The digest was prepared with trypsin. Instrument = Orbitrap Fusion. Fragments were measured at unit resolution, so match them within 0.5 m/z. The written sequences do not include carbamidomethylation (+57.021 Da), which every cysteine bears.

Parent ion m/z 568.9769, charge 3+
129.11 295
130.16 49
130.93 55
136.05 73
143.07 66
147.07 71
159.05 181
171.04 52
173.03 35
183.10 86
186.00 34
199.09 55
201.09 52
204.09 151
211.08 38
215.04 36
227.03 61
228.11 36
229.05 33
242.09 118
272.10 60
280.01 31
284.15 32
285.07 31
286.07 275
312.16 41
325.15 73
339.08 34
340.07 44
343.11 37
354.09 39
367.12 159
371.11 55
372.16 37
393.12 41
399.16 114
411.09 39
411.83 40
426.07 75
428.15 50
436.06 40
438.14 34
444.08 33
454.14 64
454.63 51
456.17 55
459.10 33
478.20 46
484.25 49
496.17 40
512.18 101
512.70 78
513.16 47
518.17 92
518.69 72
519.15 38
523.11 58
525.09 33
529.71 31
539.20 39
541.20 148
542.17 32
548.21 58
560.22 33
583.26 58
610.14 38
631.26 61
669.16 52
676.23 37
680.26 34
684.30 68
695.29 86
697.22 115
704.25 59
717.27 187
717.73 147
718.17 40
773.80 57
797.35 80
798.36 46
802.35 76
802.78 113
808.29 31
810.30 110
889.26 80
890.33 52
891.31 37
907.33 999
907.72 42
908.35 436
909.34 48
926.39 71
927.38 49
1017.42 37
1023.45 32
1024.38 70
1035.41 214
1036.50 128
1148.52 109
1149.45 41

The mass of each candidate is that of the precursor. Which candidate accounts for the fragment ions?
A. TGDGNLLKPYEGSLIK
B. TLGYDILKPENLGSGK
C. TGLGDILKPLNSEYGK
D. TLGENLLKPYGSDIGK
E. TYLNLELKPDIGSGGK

C: TGLGDILKPLNSEYGK.

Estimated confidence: 99%
Explained peaks: 147.07 y1; 204.09 y2; 367.12 y3; 496.17 y4; 583.26 y5; 697.22 y6; 810.30 y7; 907.33 y8; 1035.41 y9; 518.17 y9++; 1148.52 y10; 631.26 y11++; 717.27 y13++; 773.80 y14++; 802.78 y15++; 159.05 b2; 272.10 b3; 444.08 b5; 129.11 y1-H2O; 186.00 y2-H2O; 426.07 b5-H2O; 539.20 b6-H2O; 136.05 Y immonium; 1036.50 y9 isotope; 1149.45 y10 isotope